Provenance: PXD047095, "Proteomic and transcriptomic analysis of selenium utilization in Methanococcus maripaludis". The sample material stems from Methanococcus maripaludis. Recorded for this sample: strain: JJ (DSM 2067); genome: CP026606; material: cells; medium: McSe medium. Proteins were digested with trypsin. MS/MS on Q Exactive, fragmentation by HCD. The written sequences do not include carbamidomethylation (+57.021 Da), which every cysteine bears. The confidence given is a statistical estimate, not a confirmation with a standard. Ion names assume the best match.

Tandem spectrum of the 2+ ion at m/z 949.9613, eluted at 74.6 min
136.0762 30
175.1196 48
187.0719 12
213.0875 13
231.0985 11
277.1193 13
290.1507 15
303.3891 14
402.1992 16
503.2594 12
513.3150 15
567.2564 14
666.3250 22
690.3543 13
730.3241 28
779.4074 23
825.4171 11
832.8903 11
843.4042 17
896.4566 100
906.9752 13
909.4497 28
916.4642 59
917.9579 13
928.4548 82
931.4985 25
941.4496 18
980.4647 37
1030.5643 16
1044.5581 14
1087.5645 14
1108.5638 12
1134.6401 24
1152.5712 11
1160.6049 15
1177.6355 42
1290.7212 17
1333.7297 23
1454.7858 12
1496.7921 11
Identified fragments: none made
Candidate: no confident match
Observed mass: 1897.908 Da